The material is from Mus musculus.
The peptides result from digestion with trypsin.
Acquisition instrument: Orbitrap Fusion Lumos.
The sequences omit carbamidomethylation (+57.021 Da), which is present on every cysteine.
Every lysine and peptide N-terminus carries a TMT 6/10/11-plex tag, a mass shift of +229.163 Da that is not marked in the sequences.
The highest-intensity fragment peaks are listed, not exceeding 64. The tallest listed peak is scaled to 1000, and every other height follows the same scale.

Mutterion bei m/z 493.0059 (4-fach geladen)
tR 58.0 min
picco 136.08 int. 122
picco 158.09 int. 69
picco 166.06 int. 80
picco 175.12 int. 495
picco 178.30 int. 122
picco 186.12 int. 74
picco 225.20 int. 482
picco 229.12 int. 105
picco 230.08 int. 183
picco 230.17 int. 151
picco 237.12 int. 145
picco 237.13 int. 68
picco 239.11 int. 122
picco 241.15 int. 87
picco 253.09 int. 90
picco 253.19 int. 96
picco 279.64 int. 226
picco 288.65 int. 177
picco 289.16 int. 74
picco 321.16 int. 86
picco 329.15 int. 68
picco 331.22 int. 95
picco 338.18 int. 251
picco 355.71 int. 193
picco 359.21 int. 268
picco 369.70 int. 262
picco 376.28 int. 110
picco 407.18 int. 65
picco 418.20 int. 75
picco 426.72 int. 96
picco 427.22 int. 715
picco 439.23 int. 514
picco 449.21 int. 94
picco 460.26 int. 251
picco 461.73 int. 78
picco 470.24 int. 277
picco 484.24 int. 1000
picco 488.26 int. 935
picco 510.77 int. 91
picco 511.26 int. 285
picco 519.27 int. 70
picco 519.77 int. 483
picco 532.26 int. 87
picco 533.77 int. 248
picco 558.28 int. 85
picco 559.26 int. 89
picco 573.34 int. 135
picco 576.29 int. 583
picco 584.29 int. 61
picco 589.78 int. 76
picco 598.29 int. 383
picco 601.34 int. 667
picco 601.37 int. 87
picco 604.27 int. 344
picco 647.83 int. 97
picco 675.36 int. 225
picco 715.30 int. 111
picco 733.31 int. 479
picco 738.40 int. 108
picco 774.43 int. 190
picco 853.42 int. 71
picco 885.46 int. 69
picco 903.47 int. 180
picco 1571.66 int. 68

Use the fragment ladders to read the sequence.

With a charge of 4+, the precursor at m/z 493.0059 amounts to 1967.994 Da as a neutral molecule.

y series | from C-terminus | start H2O + H+ (19.018):
y1 175.12: +156.10 = R
y2 338.18: +163.06 = Y
y3 439.23: +101.05 = T
y4 576.29: +137.06 = H
y5 675.36: +99.07 = V
y6 774.43: +99.07 = V
y7 903.47: +129.04 = E
From the last y ion up to MH+: 1065.53 = an unresolved gap

b series read N-terminus first; origin at a proton (1.007):
b1 359.21: +358.20 = E with the terminal +229.16
b2 488.26: +129.05 = E
b3 601.34: +113.08 = L/I
b4 738.40: +137.06 = H
b5 853.42: +115.02 = a gap consistent with D

Joining the ladders at b 853.42 and y 903.47: 213.12 = a gap consistent with G + R, or N + V

These singly charged ions give only part of the sequence: EELH(115.02 Da)(213.12 Da)EVVHTYR. L = Leu or Ile.

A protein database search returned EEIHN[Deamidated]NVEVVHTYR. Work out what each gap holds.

N[Deamidated] weighs 115.027, for the gap of 115.02.
NV weighs 213.111, for the gap of 213.12.
Whole peptide: calculated 1967.990 Da, measured 1967.994.

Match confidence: good, 90%
Not ruled out: EEIHNN[Deamidated]VEVVHTYR [speculative, 10%]
Fragment matches (top candidate): 136.08 is imm(Y); 158.09 is y1-NH3; 175.12 is y1; 229.12 is int(VE); 230.08 is int(N[Deamidated]N); 230.17 is cleaved tag; 237.13 is int(VH); 239.11 is int(HT); 253.09 is int(HN[Deamidated]); 279.64 is y4-H2O++; 288.65 is y4++; 321.16 is y2-NH3; 329.15 is int(N[Deamidated]NV); 331.22 is a1; 338.18 is y2; 359.21 is b1; 369.70 is b4++; 427.22 is b5++; 439.23 is y3; 460.26 is a2; 470.24 is b2-H2O; 484.24 is b6++; 488.26 is b2; 533.77 is b7++; 558.28 is y4-H2O; 559.26 is y4-NH3; 573.34 is a3; 576.29 is y4; 589.78 is b8-NH3++; 598.29 is b8++; 601.34 is b3; 647.83 is b9++; 675.36 is y5; 738.40 is b4; 774.43 is y6; 853.42 is b5; 885.46 is y7-H2O; 903.47 is y7